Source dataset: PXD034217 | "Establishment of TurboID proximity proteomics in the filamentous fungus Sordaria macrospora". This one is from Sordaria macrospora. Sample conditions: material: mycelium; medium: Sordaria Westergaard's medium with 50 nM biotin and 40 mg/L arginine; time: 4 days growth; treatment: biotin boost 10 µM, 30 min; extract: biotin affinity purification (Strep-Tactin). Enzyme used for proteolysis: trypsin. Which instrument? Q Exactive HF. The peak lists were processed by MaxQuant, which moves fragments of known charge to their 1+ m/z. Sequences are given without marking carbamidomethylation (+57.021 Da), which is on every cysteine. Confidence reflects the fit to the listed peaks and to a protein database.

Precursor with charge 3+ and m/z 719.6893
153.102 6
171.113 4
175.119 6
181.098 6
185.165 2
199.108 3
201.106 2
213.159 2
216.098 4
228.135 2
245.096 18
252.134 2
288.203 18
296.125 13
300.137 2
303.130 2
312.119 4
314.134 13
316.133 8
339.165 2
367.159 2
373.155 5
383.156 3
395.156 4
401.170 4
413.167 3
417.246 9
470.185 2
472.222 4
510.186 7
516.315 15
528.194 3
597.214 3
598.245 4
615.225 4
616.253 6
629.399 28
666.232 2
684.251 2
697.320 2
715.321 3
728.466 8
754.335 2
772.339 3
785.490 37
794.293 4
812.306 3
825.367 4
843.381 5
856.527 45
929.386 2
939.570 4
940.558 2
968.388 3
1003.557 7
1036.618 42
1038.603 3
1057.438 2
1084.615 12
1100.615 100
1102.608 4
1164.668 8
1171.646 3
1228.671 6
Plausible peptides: {"[+27.9949]-ADPTDSSQVGAPM[+15.9949]AGVLVELR": "85%"}
Modifications: formylation on the N-terminus and oxidation on M13; Monoisotopic mass: 2156.0419 Da; Mass error: +1.9 ppm; Intensity explained: 86%; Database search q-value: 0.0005; From protein: Pyruvate carboxylase (SMACR_05967, A0A8S8ZUM7); Protein's organism: Sordaria macrospora; Order taken from the database: A1-P3, S7-V9
Fragment annotation: [(171.113, "PT-CO internal"), (175.119, "y(1)"), (181.098, "PT-H2O internal"), (185.165, "VL-CO internal"), (199.108, "PT internal"), (213.159, "VL internal"), (216.098, "SQ internal"), (228.135, "QV internal"), (245.096, "PM[+15.9949] internal"), (288.203, "y(2)"), (296.125, "DPT-H2O internal"), (303.130, "SSQ internal"), (312.119, "b(3)"), (314.134, "DPT internal"), (316.133, "APM[+15.9949] internal"), (373.155, "GAPM[+15.9949] internal"), (395.156, "b(4)-H2O"), (401.170, "PTDS internal"), (413.167, "b(4)"), (417.246, "y(3)"), (472.222, "PM[+15.9949]AGV internal"), (510.186, "b(5)-H2O"), (516.315, "y(4)"), (528.194, "b(5)"), (597.214, "b(6)-H2O"), (615.225, "b(6)"), (616.253, "PTDSSQ internal"), (629.399, "y(5)"), (684.251, "b(7)-H2O"), (728.466, "y(6)"), (785.490, "y(7)"), (812.306, "b(8)-H2O"), (856.527, "y(8)"), (929.386, "b(9)"), (968.388, "b(10)-H2O"), (1003.557, "y(9)"), (1036.618, "y(10)-CH4SO"), (1057.438, "b(11)"), (1100.615, "y(10)"), (1164.668, "y(12)-CH4SO"), (1171.646, "y(11)"), (1228.671, "y(12)")]